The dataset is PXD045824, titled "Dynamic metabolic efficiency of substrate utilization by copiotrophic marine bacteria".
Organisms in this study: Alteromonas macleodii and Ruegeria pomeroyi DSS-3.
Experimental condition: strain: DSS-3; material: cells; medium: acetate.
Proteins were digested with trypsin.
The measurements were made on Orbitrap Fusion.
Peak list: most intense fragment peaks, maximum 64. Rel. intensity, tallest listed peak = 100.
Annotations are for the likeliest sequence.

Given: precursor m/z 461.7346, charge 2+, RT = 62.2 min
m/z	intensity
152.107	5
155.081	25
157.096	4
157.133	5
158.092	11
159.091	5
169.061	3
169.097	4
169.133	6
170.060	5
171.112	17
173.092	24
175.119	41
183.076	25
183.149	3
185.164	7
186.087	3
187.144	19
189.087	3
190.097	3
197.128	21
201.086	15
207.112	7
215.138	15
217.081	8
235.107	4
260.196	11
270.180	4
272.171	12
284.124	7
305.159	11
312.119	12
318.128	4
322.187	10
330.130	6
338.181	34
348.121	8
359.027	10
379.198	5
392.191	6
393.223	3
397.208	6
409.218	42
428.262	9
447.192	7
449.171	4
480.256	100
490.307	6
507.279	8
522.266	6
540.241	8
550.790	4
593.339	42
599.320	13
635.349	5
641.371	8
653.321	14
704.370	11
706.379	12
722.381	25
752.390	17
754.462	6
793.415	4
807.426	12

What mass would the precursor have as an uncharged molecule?
921.455 Da, calculated as (m/z − 1.00728) × 2.

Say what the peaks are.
{"175.119": "y(1) +R", "322.187": "y(2) +F", "409.218": "y(3) +S", "480.256": "y(4) +A", "593.339": "y(5) +I", "722.381": "y(6) +E", "793.415": "y(7) +A", "201.086": "b(2) +EA", "330.130": "b(3) +E", "158.092": "y(1)-NH3", "305.159": "y(2)-NH3", "392.191": "y(3)-NH3", "704.370": "y(6)-H2O", "183.076": "b(2)-H2O", "312.119": "b(3)-H2O", "173.092": "a(2)", "207.112": "internal-SF-CO", "235.107": "internal-SF"}

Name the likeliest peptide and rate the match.
EAEIASFR
P(correct): 99%

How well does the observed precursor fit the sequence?
Error -1.0 ppm vs. calculated m/z 461.7351.